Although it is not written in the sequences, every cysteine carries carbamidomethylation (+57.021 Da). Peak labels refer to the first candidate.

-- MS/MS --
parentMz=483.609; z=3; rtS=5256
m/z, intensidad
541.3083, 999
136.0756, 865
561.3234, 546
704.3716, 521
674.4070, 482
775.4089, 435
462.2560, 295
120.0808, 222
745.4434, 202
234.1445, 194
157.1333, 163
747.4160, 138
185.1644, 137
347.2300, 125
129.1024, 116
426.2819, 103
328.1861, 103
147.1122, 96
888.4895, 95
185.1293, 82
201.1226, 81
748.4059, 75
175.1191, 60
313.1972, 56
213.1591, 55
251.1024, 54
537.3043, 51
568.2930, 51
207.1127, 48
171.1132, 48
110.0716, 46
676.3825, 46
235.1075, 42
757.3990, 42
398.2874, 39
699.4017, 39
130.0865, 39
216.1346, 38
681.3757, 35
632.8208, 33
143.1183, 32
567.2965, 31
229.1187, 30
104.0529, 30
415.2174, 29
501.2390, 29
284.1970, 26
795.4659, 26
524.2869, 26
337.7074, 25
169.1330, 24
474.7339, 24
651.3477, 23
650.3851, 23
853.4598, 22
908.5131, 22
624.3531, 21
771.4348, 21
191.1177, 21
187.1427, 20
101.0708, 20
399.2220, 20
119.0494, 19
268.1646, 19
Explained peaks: 147.1122 -> y1 +K, 234.1445 -> y2 +S, 347.2300 -> y3 +L, 462.2560 -> y4 +D, 561.3234 -> y5 +V, 674.4070 -> y6 +L, 337.7074 -> y6++, 745.4434 -> y7 +A, 908.5131 -> y8 +Y, 313.1972 -> b3 +RVG, 426.2819 -> b4 +I, 541.3083 -> b5 +D, 704.3716 -> b6 +Y, 775.4089 -> b7 +A, 888.4895 -> b8 +L, 129.1024 -> y1-H2O, 130.0865 -> y1-NH3, 216.1346 -> y2-H2O, 120.0808 -> b2-NH3++, 524.2869 -> b5-NH3, 757.3990 -> b7-H2O, 398.2874 -> a4, 747.4160 -> a7, 143.1183 -> internal GI-CO, 157.1333 -> internal AL-CO, 171.1132 -> internal GI, 185.1293 -> internal AL, 185.1644 -> internal LV-CO, 201.1226 -> internal LS, 207.1127 -> internal YA-CO, 213.1591 -> internal LV, 229.1187 -> internal ID, 235.1075 -> internal YA, 284.1970 -> internal ALV, 328.1861 -> internal LVD, 399.2220 -> internal ALVD, 415.2174 -> internal VDLS, 136.0756 -> Y immonium
ID: RVGIDYALVDLSK
Confidence: 0.99
Other possibilities: none in contention
Theoretical neutral mass: 1447.8035 Da
Backbone bonds with an ion: 10 of 12
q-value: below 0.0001
Residues the ladder does not order: R1-G3

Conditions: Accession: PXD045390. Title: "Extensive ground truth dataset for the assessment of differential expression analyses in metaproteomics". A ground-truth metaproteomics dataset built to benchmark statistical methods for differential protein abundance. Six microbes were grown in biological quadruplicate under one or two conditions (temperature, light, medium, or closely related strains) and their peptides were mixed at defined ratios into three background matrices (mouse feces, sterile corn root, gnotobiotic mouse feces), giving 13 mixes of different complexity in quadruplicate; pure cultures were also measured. Proteolysis was carried out with trypsin. Instrument: Orbitrap Exploris 480, HCD.